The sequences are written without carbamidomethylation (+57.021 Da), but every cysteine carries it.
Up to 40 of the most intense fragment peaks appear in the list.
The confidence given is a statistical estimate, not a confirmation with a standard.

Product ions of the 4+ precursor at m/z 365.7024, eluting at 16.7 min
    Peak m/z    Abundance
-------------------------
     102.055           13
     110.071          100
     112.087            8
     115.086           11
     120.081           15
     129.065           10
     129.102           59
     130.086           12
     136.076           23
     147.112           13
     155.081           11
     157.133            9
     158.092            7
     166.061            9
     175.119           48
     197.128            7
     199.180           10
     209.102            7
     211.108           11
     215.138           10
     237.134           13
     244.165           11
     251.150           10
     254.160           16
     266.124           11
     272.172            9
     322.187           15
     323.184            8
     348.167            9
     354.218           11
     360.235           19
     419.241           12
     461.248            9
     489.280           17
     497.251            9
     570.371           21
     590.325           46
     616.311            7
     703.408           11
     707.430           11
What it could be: {"RPSSSEIITEGKR": "99%"}
Modifications: none | Chemical formula: C60H106N20O22 | Calculated monoisotopic mass: 1458.7791 Da | Precursor error: +1.0 ppm | Matched intensity: 32% | Order not fixed by the main ion series: R1-P2, S3-I7, G11-K12
Fragment ions:
ion	m/z
imm. E	102.055
imm. R-NH3	112.087
y1-NH3	158.092
y1	175.119
b2-NH3	237.134
b2	254.160
b3-H2O	323.184
y3	360.235
y4	489.280
b5-H2O	497.251
y5	590.325
y6	703.408

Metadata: Conditions of this sample: run type: standard. MS/MS fragmentation: HCD. These are synthetic peptides, not a digest.